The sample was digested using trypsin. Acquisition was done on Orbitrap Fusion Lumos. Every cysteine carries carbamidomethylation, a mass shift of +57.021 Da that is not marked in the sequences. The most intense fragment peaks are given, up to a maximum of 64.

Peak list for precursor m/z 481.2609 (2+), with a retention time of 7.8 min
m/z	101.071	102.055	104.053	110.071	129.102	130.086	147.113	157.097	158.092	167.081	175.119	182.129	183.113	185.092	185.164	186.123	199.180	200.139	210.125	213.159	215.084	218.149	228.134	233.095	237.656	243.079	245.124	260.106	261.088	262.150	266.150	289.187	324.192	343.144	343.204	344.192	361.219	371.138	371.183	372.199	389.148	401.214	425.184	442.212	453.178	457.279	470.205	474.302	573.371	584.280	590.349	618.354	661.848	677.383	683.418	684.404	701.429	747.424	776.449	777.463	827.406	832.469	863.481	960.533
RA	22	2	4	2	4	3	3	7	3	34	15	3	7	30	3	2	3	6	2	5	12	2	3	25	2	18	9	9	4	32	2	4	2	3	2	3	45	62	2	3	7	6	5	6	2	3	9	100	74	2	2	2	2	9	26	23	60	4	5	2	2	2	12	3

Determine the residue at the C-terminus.
Arginine, R.

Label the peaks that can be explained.
y1 +R at 175.119; y2 +S at 262.150; y3 +V at 361.219; y4 +L at 474.302; y4^2 at 237.656; y5 +V at 573.371; y6 +Q at 701.429; y7 +M at 832.469; b2 +EM at 261.088; b3 +Q at 389.148; y1-NH3 at 158.092; y2-NH3 at 245.124; y3-H2O at 343.204; y3-NH3 at 344.192; y4-NH3 at 457.279; y6-H2O at 683.418; y6-NH3 at 684.404; b2-H2O at 243.079; b3-H2O at 371.138; b4-H2O at 470.205; b5-NH3 at 584.280; a1 at 102.055; a2 at 233.095; internal VL-CO at 185.164; internal QV-CO at 200.139; internal VL at 213.159; internal QV at 228.134; internal MQ at 260.106; imm Q at 101.071; imm M at 104.053

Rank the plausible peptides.
EMQVLVSR
Certainty: 99%
Next best: none